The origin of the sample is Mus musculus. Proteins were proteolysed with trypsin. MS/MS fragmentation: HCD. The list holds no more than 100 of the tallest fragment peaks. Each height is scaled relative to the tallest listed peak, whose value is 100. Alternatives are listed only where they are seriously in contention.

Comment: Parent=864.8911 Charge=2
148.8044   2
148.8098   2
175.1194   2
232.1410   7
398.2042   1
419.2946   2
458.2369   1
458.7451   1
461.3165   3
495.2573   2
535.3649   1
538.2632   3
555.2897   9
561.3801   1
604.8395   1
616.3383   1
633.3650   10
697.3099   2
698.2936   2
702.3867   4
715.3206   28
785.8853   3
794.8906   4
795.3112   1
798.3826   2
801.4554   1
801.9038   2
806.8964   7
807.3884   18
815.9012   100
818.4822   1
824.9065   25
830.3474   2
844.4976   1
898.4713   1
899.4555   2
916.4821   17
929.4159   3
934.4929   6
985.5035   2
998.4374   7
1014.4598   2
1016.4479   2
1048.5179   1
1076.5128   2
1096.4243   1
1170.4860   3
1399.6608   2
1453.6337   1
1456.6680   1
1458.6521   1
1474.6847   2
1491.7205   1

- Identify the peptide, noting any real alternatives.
  (+304.21)-RGDS(+79.97)VDC(+57.02)PPEGR
Probability: 99%
Other possibilities: none

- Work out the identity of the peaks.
  175.1194 (y1), 232.1410 (y2), 458.2369 (y4), 555.2897 (y5), 715.3206 (y6), 830.3474 (y7), 929.4159 (y8), 1096.4243 (y9), 461.3165 (b1), 633.3650 (b3), 1014.4598 (b6), 538.2632 (y5-NH3), 697.3099 (y6-H2O), 698.2936 (y6-NH3), 998.4374 (y9-H3PO4), 1170.4860 (y11-H3PO4), 616.3383 (b3-NH3), 702.3867 (b4-H3PO4), 801.4554 (b5-H3PO4), 916.4821 (b6-H3PO4), 458.7451 (b6-H3PO4++), 1076.5128 (b7-H3PO4), 1399.6608 (b10-H3PO4), 815.9012 (precursor-H3PO4++)

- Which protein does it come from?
  Voltage-dependent calcium channel beta subunit-associated regulatory protein (Cbarp, Q66L44), residues 607 to 618.

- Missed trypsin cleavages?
  Missed after R1; count 1.

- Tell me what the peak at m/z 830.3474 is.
  That's y7 at m/z 830.3474, in other words the last 7 residues (DCPPEGR), charge 1+.

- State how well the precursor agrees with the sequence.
  Calculated m/z: 864.8884; error: +3.1 ppm.